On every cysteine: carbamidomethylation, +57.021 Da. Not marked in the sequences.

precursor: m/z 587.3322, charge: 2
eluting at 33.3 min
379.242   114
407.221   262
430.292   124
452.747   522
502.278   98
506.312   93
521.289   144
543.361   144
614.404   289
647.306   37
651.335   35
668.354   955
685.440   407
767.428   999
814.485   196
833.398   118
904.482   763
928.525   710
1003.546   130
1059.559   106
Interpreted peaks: {"452.75": "y7(2+)", "502.28": "y8(2+)", "506.31": "b5", "521.29": "y4", "651.34": "y5-17", "668.35": "y5", "767.43": "y6", "904.48": "y7", "1003.55": "y8"}
Putative IDs:
  GLVHVFFAQR: high, 99%
Molecular formula: C56H84N16O12
Precursor error: +3.7 ppm
Share of listed intensity explained: 60%
Bond coverage: 5 of 9
Stretches of unproven order: G1-L2, F7-R10

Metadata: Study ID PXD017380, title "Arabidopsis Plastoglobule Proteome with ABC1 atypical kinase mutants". The biological source of the sample is Arabidopsis thaliana. Sample conditions: strain: Col-0; time: 2.5 weeks growth; medium: soil, 16 hour photoperiod. The proteins had been digested by trypsin. Recorded on Q Exactive.